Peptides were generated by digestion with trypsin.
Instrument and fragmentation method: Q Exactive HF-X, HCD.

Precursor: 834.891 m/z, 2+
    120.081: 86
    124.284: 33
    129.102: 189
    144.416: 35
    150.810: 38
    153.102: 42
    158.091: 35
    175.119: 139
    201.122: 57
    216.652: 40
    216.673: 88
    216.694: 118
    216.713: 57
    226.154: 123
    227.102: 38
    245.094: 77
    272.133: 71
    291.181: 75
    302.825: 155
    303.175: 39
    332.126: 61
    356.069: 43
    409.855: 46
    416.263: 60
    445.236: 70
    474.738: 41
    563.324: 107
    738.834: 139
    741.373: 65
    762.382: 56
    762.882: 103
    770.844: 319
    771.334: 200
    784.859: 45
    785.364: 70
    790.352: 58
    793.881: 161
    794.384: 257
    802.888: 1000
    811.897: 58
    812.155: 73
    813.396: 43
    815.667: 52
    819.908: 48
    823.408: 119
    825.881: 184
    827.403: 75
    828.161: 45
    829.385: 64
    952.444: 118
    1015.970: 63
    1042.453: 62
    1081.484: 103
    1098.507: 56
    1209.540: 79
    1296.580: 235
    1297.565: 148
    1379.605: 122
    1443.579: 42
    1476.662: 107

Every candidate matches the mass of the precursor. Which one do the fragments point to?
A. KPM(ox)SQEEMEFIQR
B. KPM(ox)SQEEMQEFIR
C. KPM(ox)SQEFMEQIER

A.

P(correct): 0.99
Annotated peaks:
mz,ion
175.119,y1 +R
303.175,y2 +Q
416.263,y3 +I
563.324,y4 +F
823.408,y6 +ME
952.444,y7 +E
1081.484,y8 +E
1209.540,y9 +Q
1296.580,y10 +S
770.844,y12++ +PM(ox)
226.154,b2 +KP
158.091,y1-NH3
1476.662,b12-H2O
738.834,b12-H2O++
802.888,p-CH4SO++
825.881,p-H2O++
332.126,PM(ox)S internal
120.081,immonium F